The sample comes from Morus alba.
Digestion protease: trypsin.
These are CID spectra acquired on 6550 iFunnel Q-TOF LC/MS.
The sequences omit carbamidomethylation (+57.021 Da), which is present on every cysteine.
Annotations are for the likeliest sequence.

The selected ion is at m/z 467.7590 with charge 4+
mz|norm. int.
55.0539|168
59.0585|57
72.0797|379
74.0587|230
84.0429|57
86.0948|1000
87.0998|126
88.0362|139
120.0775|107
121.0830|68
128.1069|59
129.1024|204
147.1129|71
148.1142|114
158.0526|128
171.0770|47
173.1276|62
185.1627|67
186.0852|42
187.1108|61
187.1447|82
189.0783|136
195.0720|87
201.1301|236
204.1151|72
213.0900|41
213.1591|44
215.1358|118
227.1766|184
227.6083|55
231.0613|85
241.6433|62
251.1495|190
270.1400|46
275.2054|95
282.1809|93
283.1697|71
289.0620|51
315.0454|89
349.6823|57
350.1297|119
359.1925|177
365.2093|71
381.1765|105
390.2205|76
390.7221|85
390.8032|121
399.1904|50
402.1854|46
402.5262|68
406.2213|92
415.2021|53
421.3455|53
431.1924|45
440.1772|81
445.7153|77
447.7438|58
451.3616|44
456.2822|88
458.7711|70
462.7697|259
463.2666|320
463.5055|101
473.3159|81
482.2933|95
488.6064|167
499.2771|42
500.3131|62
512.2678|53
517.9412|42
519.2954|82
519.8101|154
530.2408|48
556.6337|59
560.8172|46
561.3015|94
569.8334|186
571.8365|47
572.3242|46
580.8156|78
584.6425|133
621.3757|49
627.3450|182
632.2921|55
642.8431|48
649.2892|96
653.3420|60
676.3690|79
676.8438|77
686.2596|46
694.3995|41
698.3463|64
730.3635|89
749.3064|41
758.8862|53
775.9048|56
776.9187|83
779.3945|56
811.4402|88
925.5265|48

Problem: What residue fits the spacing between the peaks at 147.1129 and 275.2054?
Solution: A residue mass of 128.0950, that of lysine (K), matches the observed gap of 128.0925.

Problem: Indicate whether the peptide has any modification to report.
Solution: None.

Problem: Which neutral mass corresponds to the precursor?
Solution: 1867.007 Da, from (m/z − 1.00728) × 4.

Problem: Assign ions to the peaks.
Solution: 72.0797 is V immonium, 74.0587 is y1++, 86.0948 is L/I immonium, 87.0998 is L/I immonium iso1, 129.1024 is y1-H2O, 147.1129 is y1, 173.1276 is a2, 187.1108 is y3-NH3++, 275.2054 is y2, 282.1809 is b3-H2O, 349.6823 is y7++, 406.2213 is y8++, 462.7697 is y9++, 463.5055 is p-NH3++++, 482.2933 is b5-H2O, 500.3131 is b5, 556.6337 is y16+++, 560.8172 is y11-H2O++, 561.3015 is y6, 569.8334 is y11++, 627.3450 is y12++, 698.3463 is y7, 730.3635 is b7, 775.9048 is y15-H2O++, 811.4402 is y8

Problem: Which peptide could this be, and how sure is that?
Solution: VTVSLDDTIILHGGGDKK (99%)

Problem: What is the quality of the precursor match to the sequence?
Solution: The mass error is +1.0 ppm, as the calculated m/z is 467.7585.

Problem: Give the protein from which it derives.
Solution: Chaperonin CPN60-like 2 (L484_005105, W9SI39, Morus notabilis), residues 308 to 325.

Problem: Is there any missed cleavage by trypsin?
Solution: 1, after K17.